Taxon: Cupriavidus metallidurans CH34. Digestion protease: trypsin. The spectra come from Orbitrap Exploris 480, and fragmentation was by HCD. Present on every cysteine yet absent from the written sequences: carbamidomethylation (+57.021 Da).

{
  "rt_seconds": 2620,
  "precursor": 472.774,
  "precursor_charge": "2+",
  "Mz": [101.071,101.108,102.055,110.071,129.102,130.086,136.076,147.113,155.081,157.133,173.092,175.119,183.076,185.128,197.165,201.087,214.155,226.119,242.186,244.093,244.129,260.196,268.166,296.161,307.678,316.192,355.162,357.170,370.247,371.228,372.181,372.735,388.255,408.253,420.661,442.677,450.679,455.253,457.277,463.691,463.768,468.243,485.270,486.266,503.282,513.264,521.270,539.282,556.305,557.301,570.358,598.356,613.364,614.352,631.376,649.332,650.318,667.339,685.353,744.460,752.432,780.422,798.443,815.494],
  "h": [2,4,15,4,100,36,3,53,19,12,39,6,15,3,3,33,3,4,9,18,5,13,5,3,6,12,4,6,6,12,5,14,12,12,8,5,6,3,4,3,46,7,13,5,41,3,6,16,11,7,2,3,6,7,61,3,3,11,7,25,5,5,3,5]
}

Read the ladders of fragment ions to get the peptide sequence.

Neutral mass 943.533 Da (precursor m/z 472.774, 2+).

Start at 19.018 (water plus a proton) and follow the y series from the C-terminus:
y1 147.113: +128.095 = K
y2 260.196: +113.083 = L/I
y3 388.255: +128.059 = Q
y4 503.282: +115.027 = D
y5 631.376: +128.094 = K
y6 744.460: +113.084 = L/I
y7 815.494: +71.034 = A
MH+ exceeds the last y ion by 129.05, corresponding to E

b-ion series, N-terminus onward, starting at 1.007 (a proton):
b2 201.087: +200.080 = a gap that fits A + E (order open)
b 685.353: +484.266 = a gap, not read here
b 798.443: +113.090 = L/I
Between the last b ion and the whole peptide (MH+ - H2O): 128.09 = K

Answer: the peptide is EAIKDQLK, with calculated mass 943.534 Da. Caveat: nothing in these steps tells L from I.

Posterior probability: 0.99
Fragment matches: 101.071 [imm. Q], 101.108 [imm. K], 102.055 [a1], 129.102 [y1-H2O], 130.086 [y1-NH3], 147.113 [y1], 157.133 [int. AI-CO], 173.092 [a2], 183.076 [b2-H2O], 185.128 [int. AI], 201.087 [b2], 242.186 [y2-H2O], 244.093 [int. DQ], 244.129 [int. KD], 260.196 [y2], 296.161 [b3-H2O], 307.678 [y5-NH3^2+], 316.192 [y5^2+], 370.247 [y3-H2O], 371.228 [y3-NH3], 372.735 [y6^2+], 388.255 [y3], 408.253 [y7^2+], 463.768 [p-H2O^2+], 485.270 [y4-H2O], 503.282 [y4], 539.282 [b5-H2O], 613.364 [y5-H2O], 614.352 [y5-NH3], 631.376 [y5], 667.339 [b6-H2O], 685.353 [b6], 744.460 [y6], 780.422 [b7-H2O], 798.443 [b7], 815.494 [y7]